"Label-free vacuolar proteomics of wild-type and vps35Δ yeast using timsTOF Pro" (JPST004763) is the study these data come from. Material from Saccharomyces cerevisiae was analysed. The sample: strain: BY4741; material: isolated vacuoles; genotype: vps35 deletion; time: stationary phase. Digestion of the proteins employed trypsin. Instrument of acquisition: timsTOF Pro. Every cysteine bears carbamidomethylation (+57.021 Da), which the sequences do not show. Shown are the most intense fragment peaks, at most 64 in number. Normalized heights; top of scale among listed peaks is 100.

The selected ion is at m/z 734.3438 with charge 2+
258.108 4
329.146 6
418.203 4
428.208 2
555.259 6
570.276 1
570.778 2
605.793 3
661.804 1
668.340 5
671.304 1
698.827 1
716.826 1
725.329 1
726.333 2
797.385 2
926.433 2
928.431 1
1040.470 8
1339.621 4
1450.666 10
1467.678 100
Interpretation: AGEAVNEELHENR
Assignment confidence: 99%
PTMs: none | Formula: C59H94N20O24 | Calculated mass: 1466.6750 Da | Error: -1.3 ppm | Matched intensity: 90% | Neutral mass: 1466.673 Da | Order not fixed by the main ion series: E11-R13
Annotated peaks: 258.108 b3 | 329.146 b4 | 418.203 y3 | 428.208 b5 | 555.259 y4 | 570.276 y9^2 | 605.793 y10^2 | 661.804 y11-17^2 | 668.340 y5 | 671.304 b7 | 698.827 y12^2 | 725.329 precursor-18^2 | 797.385 y6 | 926.433 y7 | 1040.470 y8 | 1339.621 y11 | 1467.678 precursor